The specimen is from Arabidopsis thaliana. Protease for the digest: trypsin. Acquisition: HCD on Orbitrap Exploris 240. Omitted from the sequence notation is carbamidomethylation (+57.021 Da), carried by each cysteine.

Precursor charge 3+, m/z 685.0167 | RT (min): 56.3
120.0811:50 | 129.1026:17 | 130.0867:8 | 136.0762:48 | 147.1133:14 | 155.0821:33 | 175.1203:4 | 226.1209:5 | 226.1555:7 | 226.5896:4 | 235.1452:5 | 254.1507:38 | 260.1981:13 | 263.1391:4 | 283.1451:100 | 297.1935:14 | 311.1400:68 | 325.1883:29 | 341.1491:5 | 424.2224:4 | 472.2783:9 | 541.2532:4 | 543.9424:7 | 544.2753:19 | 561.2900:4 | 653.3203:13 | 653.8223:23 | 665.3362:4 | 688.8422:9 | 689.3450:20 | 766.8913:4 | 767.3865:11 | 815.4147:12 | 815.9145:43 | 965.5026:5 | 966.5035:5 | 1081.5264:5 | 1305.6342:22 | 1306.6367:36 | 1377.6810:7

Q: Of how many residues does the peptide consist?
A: 18 residues.

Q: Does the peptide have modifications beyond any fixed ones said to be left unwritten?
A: Negative.

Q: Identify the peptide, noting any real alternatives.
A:
#1 FYLPGVAPQDFEKGDELK (very strong, 99%)

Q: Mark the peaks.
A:
a2	283.15
b2	311.14
imm(F)	120.08
imm(Y)	136.08
PGV internal	254.15
PG internal	155.08
PGVA internal	325.19
y11	1305.63
y1-H2O	129.10
y1	147.11
y2	260.20
y11++	653.32
y15++	815.41
y12++	688.84
y1-NH3	130.09
y15+++	543.94
y8 isotope	966.50
PQ internal	226.12
PQD internal	341.15
y8	965.50
y14++	766.89
y5	561.29
b3	424.22